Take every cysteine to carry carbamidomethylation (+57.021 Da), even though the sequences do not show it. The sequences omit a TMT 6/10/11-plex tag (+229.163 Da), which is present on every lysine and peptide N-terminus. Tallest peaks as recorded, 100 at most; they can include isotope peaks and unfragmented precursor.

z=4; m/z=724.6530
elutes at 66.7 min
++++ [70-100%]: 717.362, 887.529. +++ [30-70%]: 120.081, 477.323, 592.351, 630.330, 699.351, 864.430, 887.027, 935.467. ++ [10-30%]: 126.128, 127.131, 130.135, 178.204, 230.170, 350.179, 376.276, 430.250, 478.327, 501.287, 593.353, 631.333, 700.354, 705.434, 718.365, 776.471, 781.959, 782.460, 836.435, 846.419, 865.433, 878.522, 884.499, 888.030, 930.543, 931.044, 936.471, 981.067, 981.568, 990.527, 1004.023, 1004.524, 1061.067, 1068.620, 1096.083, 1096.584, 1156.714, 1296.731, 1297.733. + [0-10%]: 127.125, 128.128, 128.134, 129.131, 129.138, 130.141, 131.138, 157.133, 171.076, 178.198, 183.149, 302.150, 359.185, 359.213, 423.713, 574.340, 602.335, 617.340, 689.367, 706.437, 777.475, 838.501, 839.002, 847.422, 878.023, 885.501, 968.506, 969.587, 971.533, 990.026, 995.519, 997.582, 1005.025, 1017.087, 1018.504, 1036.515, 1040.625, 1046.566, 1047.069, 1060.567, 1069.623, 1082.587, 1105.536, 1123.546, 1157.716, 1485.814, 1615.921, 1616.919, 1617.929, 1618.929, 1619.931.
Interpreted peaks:
* 120.081 = imm. F
* 126.128 = reporter ion
* 127.125 = reporter ion
* 127.131 = reporter ion
* 128.128 = reporter ion
* 128.134 = reporter ion
* 129.131 = reporter ion
* 129.138 = reporter ion
* 130.135 = reporter ion
* 130.141 = reporter ion
* 131.138 = reporter ion
* 230.170 = intact tag
* 359.213 = b(1)
* 376.276 = y(1)
* 430.250 = b(2)
* 477.323 = y(2)
* 478.327 = y(2) isotope
* 501.287 = b(3)
* 574.340 = y(3)-H2O
* 592.351 = y(3)
* 593.353 = y(3) isotope
* 602.335 = a(4)
* 617.340 = y(21)^4+
* 630.330 = b(4)
* 631.333 = b(4) isotope
* 689.367 = a(5)
* 699.351 = b(5)-H2O
* 700.354 = b(5)-H2O isotope
* 705.434 = y(4)
* 706.437 = y(4) isotope
* 717.362 = b(5)
* 718.365 = b(5) isotope
* 776.471 = y(5)
* 777.475 = y(5) isotope
* 781.959 = y(12)^2+
* 782.460 = y(12)^2+ isotope
* 836.435 = a(6)
* 838.501 = y(13)^2+
* 839.002 = y(13)^2+ isotope
* 846.419 = b(6)-H2O
* 847.422 = b(6)-H2O isotope
* 864.430 = b(6)
* 865.433 = b(6) isotope
* 878.023 = y(14)-H2O^2+
* 878.522 = y(14)-NH3^2+
* 887.027 = y(14)^2+
* 887.529 = y(14)^2+ isotope
* 888.030 = y(14)^2+ 2nd isotope
* 930.543 = y(15)^2+
* 931.044 = y(15)^2+ isotope
* 935.467 = b(7)
* 936.471 = b(7) isotope
* 968.506 = b(16)^2+
* 981.067 = y(16)^2+
* 981.568 = y(16)^2+ isotope
* 995.519 = b(17)-NH3^2+
* 1004.023 = b(17)^2+
* 1004.524 = b(17)^2+ isotope
* 1005.025 = b(17)^2+ 2nd isotope
* 1018.504 = b(8)-H2O
* 1036.515 = b(8)
* 1060.567 = b(18)^2+
* 1061.067 = b(18)^2+ isotope
* 1096.083 = b(19)^2+
* 1096.584 = b(19)^2+ isotope
* 1105.536 = b(9)-H2O
* 1123.546 = b(9)
* 1156.714 = y(9)
* 1157.716 = y(9) isotope
Sequences that fit:
- EAAESFATSPLSYRPVAIALDTK	99%
PTMs: only the fixed ones | Calculated monoisotopic mass: 2894.5795 Da | Bonds covered: 19 of 22 | From protein: Pyruvate kinase PKLR (Pklr, P53657) | Protein positions: 136-158 | Species: Mus musculus | Stretches of unproven order: S12-R14, P15-V16

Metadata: Organism of origin: Mus musculus. Sample conditions: run type: fraction series; material: liver; genotype: Hlcs floxed; time: 24 h fasted; tmt mix: eGFP-injected control and iCre-injected Hlcs liver knockout; fraction: 7. The protein sample was treated with trypsin for digestion. These are HCD spectra acquired on Orbitrap Fusion Lumos.